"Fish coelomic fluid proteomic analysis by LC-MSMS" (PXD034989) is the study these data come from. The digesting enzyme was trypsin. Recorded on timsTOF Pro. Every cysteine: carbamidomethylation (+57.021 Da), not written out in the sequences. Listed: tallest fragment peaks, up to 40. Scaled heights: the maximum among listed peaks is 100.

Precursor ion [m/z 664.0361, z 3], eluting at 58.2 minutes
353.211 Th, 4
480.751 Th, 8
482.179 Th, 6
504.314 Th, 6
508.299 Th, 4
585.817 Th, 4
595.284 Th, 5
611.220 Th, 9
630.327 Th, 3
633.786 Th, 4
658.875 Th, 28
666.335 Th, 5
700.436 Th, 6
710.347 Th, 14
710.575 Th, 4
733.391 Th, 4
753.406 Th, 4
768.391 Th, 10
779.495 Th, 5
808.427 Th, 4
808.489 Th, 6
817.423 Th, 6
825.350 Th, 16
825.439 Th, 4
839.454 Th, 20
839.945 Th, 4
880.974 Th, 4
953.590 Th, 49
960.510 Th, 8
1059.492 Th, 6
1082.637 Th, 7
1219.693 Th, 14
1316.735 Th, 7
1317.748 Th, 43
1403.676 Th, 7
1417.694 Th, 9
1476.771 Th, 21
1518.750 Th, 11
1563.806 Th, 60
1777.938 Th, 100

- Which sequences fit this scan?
  * VITLSCPHEPRPVFPIK | 0.99

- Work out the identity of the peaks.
  482.179 (int. SCPH) | 504.314 (y4) | 658.875 (y11^2+) | 700.436 (y6) | 808.427 (b14-H2O^2+) | 817.423 (b14^2+) | 953.590 (y8) | 1082.637 (y9) | 1219.693 (y10) | 1316.735 (y11) | 1476.771 (y12) | 1563.806 (y13) | 1777.938 (y15)

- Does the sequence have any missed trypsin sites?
  None present.

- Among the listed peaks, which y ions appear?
  y4, y6, y8, y9, y10, y11, y12, y13 and y15.

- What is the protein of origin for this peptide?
  Adhesive plaque matrix protein-like isoform X1 (LOC113109423, A0A6P6Q5S7, Carassius auratus), residues 244 to 260; the same sequence is also encoded elsewhere (other genes: 1).